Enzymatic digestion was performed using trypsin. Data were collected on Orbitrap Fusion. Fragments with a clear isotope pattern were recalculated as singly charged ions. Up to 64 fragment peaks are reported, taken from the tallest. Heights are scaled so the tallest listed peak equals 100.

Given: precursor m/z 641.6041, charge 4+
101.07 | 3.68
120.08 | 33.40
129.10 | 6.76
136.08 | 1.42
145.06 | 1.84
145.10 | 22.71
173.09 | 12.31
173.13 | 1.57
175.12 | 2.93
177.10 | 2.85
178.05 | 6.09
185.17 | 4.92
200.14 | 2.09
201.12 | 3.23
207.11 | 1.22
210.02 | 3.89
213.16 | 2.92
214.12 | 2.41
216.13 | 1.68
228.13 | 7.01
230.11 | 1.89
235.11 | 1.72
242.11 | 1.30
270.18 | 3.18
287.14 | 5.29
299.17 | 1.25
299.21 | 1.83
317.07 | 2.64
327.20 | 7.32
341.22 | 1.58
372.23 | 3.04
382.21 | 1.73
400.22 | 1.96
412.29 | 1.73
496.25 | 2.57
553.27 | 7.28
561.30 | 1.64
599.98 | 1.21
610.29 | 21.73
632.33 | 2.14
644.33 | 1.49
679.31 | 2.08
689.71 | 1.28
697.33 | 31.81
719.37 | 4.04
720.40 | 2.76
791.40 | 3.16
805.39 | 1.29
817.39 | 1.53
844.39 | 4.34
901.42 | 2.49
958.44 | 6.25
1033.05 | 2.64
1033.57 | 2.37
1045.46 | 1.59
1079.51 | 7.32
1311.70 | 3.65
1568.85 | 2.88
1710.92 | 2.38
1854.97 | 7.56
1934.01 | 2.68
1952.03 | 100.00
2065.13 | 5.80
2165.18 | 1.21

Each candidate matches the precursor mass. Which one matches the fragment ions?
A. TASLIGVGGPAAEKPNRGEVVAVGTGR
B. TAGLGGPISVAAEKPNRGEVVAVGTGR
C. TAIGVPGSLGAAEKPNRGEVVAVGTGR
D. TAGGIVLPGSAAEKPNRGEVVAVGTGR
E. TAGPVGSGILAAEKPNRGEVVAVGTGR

TAGGIVLPGSAAEKPNRGEVVAVGTGR, candidate D. For the b and y ions, the match counts are 6 for A, 8 for B, 6 for C, 14 for D and 7 for E.

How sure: 0.99
Fragment annotation:
y1 175.12
y13 1311.70
y14(2+) 720.40
y15 1568.85
y17 1710.92
y18(3+) 599.98
y19 1854.97
y20 1952.03
y21 2065.13
y21(2+) 1033.05
b2 173.09
b3 230.11
b4 287.14
b5 400.22
y20-H2O 1934.01
b5-H2O 382.21
a2 145.10
a5 372.23
internal-GS 145.06
internal-IV-CO 185.17
internal-IV 213.16
internal-GGI 228.13
internal-PGS 242.11
internal-GIV 270.18
internal-AGGI 299.17
internal-GGIV 327.20